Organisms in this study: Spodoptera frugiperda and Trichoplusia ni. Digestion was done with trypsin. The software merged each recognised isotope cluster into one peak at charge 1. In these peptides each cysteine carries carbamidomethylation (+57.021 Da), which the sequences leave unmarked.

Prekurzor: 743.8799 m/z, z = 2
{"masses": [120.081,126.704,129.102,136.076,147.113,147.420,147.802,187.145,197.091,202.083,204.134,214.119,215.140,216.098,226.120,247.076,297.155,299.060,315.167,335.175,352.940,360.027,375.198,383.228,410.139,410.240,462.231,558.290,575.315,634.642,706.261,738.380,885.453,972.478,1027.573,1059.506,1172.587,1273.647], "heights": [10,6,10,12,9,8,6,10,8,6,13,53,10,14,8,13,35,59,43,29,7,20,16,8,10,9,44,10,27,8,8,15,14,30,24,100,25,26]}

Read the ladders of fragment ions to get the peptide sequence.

The precursor has m/z 743.8799 and charge 2+, which gives a neutral mass of 1485.745 Da.

Starting from water plus a proton (19.018), the y series reads from the C-terminus:
y1 147.113: +128.095 = K
y3 375.198: +228.085 = a gap that fits M + P, or N + N (order open)
y4 462.231: +87.033 = S
y5 575.315: +113.084 = L/I
y6 738.380: +163.065 = Y
y7 885.453: +147.073 = F
y8 972.478: +87.025 = S
y9 1059.506: +87.028 = S
y10 1172.587: +113.081 = L/I
y11 1273.647: +101.060 = T
MH+ minus the last y ion: 213.11 = a gap that fits G + R, or N + V (order open)

b fragments, read from the N-terminus, starting with one proton (1.007):
b2 214.119: +213.112 = a gap that fits G + R, or N + V (order open)
b3 315.167: +101.048 = T

What the steps support is [213.112]TLSSFYLS[228.085]K; they leave the rest open. Any L could be I.

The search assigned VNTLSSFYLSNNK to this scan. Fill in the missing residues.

213.112 Da is VN, whose residues add up to 213.111.
228.085 Da is NN, whose residues add up to 228.086.
Its calculated mass is 1485.746 Da, and the precursor gives 1485.745.

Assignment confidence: secure
Fragment matches:
| m/z | ion |
|---|---|
| 120.081 | imm F |
| 129.102 | y1-H2O |
| 136.076 | imm Y |
| 147.113 | y1 |
| 187.145 | int TL-CO |
| 197.091 | b2-NH3 |
| 202.083 | int SN |
| 214.119 | b2 |
| 215.140 | int TL |
| 216.098 | int NT |
| 297.155 | b3-H2O |
| 315.167 | b3 |
| 375.198 | y3 |
| 410.240 | b4-H2O |
| 462.231 | y4 |
| 558.290 | y5-NH3 |
| 575.315 | y5 |
| 738.380 | y6 |
| 885.453 | y7 |
| 972.478 | y8 |
| 1059.506 | y9 |
| 1172.587 | y10 |
| 1273.647 | y11 |